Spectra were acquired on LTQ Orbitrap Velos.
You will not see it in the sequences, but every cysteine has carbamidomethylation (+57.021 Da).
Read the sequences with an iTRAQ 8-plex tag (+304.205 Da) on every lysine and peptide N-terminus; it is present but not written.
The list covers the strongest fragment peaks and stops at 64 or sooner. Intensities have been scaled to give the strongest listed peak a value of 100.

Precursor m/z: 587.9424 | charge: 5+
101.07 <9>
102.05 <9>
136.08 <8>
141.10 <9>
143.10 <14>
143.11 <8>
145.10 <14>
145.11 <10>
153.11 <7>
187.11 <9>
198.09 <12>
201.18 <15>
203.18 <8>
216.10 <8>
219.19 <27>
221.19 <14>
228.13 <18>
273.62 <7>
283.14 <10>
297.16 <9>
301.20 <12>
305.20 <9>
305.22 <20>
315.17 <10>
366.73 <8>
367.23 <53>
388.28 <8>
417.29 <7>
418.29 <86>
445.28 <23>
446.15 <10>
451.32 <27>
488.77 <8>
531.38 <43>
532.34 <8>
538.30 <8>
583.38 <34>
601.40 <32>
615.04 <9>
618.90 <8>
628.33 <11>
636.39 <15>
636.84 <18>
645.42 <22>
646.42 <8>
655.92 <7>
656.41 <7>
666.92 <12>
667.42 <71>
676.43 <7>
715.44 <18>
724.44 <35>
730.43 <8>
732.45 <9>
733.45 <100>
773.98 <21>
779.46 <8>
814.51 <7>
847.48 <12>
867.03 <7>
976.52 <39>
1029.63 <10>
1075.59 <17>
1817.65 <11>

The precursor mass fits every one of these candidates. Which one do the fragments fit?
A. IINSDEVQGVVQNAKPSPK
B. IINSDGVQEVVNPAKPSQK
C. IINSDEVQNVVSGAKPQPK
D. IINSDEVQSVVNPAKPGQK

The answer is D. A count of matched b and y ions gives 10 for A, 6 for B, 12 for C and 18 for D.

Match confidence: high
Labelled peaks: 451.32: y1 | 636.39: y3 | 733.45: y4 | 367.23: y4++ | 583.38: y5++ | 618.90: y6++ | 667.42: y7++ | 445.28: y7+++ | 724.44: y8++ | 773.98: y9++ | 867.03: y11++ | 418.29: b1 | 531.38: b2 | 645.42: b3 | 732.45: b4 | 847.48: b5 | 976.52: b6 | 1075.59: b7 | 715.44: y4-H2O | 187.11: int(SV) | 198.09: int(QS-H2O) | 216.10: int(QS) | 228.13: int(IN) | 283.14: int(NPA) | 297.16: int(INS-H2O) | 315.17: int(INS) | 446.15: int(NSDE) | 601.40: int(PAK) | 101.07: imm(Q) | 102.05: imm(E) | 305.22: tag ion | 646.42: b3 isotope